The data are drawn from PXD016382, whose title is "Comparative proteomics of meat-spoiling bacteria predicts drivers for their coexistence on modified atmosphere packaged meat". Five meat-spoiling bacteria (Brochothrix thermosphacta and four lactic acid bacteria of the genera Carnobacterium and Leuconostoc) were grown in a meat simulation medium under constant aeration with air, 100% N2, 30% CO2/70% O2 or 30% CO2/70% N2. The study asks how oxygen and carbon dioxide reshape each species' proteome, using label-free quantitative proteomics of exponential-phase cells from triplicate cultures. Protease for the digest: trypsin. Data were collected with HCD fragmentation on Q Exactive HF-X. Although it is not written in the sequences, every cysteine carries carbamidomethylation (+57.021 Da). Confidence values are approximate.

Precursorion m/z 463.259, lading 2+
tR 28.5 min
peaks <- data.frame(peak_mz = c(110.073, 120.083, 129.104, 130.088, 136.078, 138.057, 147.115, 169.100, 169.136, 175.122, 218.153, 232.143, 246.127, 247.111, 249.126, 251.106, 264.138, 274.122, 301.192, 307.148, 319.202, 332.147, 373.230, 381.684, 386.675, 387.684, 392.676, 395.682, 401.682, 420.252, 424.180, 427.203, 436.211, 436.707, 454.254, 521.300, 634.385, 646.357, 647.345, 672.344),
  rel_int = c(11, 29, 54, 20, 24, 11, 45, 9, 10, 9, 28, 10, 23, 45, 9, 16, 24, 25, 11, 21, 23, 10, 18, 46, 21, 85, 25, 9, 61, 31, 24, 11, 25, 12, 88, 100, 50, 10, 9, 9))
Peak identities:
ion	m/z
y1	147.115
y2	218.153
y3	319.202
y4	420.252
y5	521.300
y6	634.385
y1-H2O	129.104
y1-NH3	130.088
y3-H2O	301.192
b2-H2O	274.122
a2	264.138
precursor-H2O^2	454.254
imm(Y)	136.078
Putative IDs:
1. QYITTTAK - secure, 99%
Mods: none | Elemental formula: C41H68N10O14 | Monoisotopic mass: 924.4916 Da | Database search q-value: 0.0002 | Protein match: Transporter (RAK27_06605, A0AAW9JUR0) | Position in protein: 186-193